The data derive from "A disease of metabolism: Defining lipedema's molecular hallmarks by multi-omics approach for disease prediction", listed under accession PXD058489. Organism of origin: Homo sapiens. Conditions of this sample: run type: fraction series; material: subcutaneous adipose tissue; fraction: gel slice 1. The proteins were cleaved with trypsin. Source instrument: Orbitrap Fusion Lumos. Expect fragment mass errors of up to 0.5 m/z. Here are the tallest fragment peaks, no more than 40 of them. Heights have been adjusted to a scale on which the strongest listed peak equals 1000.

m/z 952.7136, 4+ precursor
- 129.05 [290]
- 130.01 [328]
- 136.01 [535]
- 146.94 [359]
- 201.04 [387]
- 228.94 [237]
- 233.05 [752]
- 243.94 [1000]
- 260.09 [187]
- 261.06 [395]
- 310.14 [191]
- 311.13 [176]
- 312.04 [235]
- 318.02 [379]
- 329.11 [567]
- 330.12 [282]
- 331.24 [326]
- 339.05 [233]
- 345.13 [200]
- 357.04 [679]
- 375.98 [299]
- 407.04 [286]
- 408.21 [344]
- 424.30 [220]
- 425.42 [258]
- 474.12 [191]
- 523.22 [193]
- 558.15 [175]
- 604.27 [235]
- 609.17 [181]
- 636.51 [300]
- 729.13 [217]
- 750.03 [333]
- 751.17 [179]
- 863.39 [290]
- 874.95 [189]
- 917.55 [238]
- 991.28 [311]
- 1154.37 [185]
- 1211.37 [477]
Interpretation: AGDILSGDQDKEQKDPYFVETPYGYQLDLDFLK
Confidence in the match: good
Other contenders: n/a
Mass error: +1.3 ppm; Cleavages seen: 12 of 32; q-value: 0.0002; Organism: Homo sapiens; Neutral mass: 3806.825 Da
Matched peaks:
* 129.05 = b2 or y1-H2O
* 136.01 = imm. Y
* 146.94 = y1
* 243.94 = b3
* 260.09 = y2
* 318.02 = y5++
* 339.05 = b4-H2O
* 357.04 = b4
* 407.04 = y3
* 729.13 = b8
* 750.03 = y6
* 751.17 = y6 isotope
* 863.39 = y7
* 991.28 = y8
* 1154.37 = y9
* 1211.37 = y10